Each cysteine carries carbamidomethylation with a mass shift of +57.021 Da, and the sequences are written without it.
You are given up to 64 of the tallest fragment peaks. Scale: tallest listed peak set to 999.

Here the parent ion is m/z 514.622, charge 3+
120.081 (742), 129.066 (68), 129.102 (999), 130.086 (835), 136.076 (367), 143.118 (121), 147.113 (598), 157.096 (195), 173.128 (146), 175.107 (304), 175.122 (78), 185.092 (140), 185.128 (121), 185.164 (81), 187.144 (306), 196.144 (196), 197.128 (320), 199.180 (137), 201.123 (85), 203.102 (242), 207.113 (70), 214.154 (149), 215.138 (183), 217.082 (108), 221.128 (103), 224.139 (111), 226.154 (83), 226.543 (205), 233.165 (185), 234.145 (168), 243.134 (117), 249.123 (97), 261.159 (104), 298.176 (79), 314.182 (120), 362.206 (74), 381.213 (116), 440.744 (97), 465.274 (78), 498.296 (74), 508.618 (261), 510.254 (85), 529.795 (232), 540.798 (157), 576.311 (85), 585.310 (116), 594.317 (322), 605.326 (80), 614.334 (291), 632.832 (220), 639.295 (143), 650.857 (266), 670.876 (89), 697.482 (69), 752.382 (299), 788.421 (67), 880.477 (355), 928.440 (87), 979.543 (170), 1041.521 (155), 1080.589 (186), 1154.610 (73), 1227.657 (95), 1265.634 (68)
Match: QLLEEIDREVGIK (confidence 70%); else QLIEEIDREVGIK (confidence 20%)
Fragment annotation, taking the likeliest candidate: 129.102 [y1-H2O], 130.086 [y1-NH3], 147.113 [y1], 214.154 [a2], 224.139 [b2-H2O], 465.274 [y8^2], 508.618 [parent-H2O^3], 529.795 [y9^2], 585.310 [y10-H2O^2], 594.317 [y10^2], 632.832 [b11-H2O^2], 650.857 [y11^2], 1265.634 [b11-NH3]
Another precursor seems to contribute: TTIFTVKLEEFSK, 3+, precursor 514.95. Ions: 203.102 [b2], 234.145 [y2], 381.213 [y3], 510.254 [y4], 639.295 [y5], 752.382 [y6], 880.477 [y7], 979.543 [y8], 1080.589 [y9], 1227.657 [y10]

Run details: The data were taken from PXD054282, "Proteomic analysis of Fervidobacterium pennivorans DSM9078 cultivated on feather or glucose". Species: Fervidobacterium pennivorans DSM 9078. Proteins were subjected to digestion with trypsin. Mass spectrometer used: Orbitrap Exploris 480.